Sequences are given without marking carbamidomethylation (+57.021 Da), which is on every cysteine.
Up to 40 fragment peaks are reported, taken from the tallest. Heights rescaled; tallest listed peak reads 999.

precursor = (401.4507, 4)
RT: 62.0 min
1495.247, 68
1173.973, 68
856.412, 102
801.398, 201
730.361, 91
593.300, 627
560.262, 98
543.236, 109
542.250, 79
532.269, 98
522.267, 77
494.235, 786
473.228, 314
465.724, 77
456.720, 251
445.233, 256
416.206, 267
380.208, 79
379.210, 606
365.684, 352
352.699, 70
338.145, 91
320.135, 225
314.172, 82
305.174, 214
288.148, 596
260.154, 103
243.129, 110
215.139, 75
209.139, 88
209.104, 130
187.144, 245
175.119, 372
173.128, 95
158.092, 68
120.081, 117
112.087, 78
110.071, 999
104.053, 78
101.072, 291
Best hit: RMQGSLEAHVN(deam)GFR
Probability correct: 99%
Modified residues: deamidation on N11 | Chemical formula: C67H107N23O21S | Bond coverage: 11 of 13 | Precursor neutral mass: 1601.774 Da | Residues the ladder does not order: R1-M2, G12-F13
Fragment matches:
m/z 101.072: imm Q
m/z 104.053: imm M
m/z 110.071: imm H
m/z 112.087: imm R-NH3
m/z 120.081: imm F
m/z 158.092: y(1)-NH3
m/z 175.119: y(1)
m/z 209.104: int. AH
m/z 260.154: a(2)
m/z 288.148: b(2)
m/z 314.172: int. LEA
m/z 320.135: int. EAH-H2O
m/z 338.145: int. EAH
m/z 365.684: y(6)^2
m/z 379.210: y(3)
m/z 416.206: b(3)
m/z 445.233: a(4)
m/z 456.720: y(8)-H2O^2
m/z 465.724: y(8)^2
m/z 473.228: b(4)
m/z 494.235: y(4)
m/z 522.267: y(9)^2
m/z 532.269: a(5)
m/z 542.250: b(5)-H2O
m/z 543.236: b(5)-NH3
m/z 560.262: b(5)
m/z 593.300: y(5)
m/z 730.361: y(6)
m/z 801.398: y(7)

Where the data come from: The sample is from Homo sapiens. Experimental condition: material: cultured cells; method: SILAC triplex (light, medium, heavy), Q Exactive HCD DDA; mixed cell types: embryonic stem cells, embryonic stem cell-derived MSC, bone marrow-derived MSC; extract: chromatin-bound protein fraction; fraction: 8. Digestion was done with trypsin. For these spectra the fragmentation method was HCD.